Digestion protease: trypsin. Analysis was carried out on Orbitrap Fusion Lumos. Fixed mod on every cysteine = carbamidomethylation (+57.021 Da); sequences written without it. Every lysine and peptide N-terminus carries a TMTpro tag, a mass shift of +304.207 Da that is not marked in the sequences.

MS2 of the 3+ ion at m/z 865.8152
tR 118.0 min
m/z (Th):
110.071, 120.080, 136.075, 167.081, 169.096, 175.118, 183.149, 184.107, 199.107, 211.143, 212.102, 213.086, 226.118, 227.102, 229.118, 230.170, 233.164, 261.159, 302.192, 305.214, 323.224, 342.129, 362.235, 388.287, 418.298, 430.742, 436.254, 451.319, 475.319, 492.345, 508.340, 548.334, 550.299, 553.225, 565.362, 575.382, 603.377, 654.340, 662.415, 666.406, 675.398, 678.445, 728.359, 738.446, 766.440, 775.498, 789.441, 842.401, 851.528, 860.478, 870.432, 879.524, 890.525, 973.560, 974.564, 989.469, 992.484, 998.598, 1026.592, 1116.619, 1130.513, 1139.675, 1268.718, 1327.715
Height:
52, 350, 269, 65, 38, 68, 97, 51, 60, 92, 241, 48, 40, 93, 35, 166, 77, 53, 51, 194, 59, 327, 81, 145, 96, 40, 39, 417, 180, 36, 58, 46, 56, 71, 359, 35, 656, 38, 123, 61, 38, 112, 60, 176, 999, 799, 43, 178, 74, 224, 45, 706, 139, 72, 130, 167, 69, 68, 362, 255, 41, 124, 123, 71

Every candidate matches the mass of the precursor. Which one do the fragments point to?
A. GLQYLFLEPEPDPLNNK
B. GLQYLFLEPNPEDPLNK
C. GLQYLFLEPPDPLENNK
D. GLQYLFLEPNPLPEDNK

It's B: GLQYLFLEPNPEDPLNK. Counting the matched b and y ions gives 11 for A, 15 for B, 11 for C and 12 for D.

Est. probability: 0.99
Marked peaks: y1 = 451.319 | y2 = 565.362 | y3 = 678.445 | y4 = 775.498 | y5 = 890.525 | y7 = 1116.619 | y9 = 1327.715 | b1 = 362.235 | b2 = 475.319 | b3 = 603.377 | b4 = 766.440 | b5 = 879.524 | b6 = 1026.592 | b7 = 1139.675 | b8 = 1268.718 | y2-NH3 = 548.334 | y7-NH3 2+ = 550.299 | a3 = 575.382 | a4 = 738.446 | a5 = 851.528 | a6 = 998.598 | int. PL-CO = 183.149 | int. PN-CO = 184.107 | int. EP-CO = 199.107 | int. PL = 211.143 | int. PN = 212.102 | int. DP = 213.086 | int. EP = 227.102 | int. LF-CO = 233.164 | int. LF = 261.159 | int. PED = 342.129 | int. PNPED = 553.225 | immonium F = 120.080 | immonium Y = 136.075 | intact tag = 305.214